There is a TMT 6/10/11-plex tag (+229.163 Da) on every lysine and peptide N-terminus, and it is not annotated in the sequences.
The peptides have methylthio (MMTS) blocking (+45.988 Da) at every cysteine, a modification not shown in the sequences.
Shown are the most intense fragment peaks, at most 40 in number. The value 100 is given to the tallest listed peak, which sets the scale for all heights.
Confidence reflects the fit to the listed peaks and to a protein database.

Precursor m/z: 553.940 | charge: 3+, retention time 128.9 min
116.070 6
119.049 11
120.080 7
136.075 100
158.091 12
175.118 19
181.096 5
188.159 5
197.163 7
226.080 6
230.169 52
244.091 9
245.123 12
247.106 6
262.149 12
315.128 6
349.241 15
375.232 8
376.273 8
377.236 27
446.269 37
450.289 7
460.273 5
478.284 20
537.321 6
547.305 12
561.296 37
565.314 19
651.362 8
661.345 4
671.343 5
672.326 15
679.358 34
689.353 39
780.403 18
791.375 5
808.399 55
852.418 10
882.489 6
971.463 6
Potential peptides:
1) FTSNEYQDALSR, probability 0.99
Elemental formula: C69[13C]4H111N18[15N]O25; Explained intensity: 92%; Bonds covered: 11 of 11; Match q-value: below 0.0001; Protein: N-acetylgalactosamine-6-sulfatase (Galns, Q32KJ6); Taxon: Rattus norvegicus; Observed mass: 1658.798 Da
Annotated peaks:
120.080 immonium F
136.075 immonium Y
158.091 y1-NH3
175.118 y1
226.080 int NE-H2O
230.169 tag ion
244.091 int NE
245.123 y2-NH3
262.149 y2
315.128 int QDA
349.241 a1
375.232 y3
377.236 b1
446.269 y4
450.289 a2
460.273 b2-H2O
478.284 b2
537.321 a3
547.305 b3-H2O
561.296 y5
565.314 b3
651.362 a4
661.345 b4-H2O
671.343 y6-H2O
672.326 y6-NH3
679.358 b4
689.353 y6
780.403 a5
791.375 b5-NH3
808.399 b5
852.418 y7
971.463 b6

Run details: Organisms in this study: Mus musculus and Rattus norvegicus. The enzyme used for digestion was trypsin. Acquisition instrument: Q Exactive HF.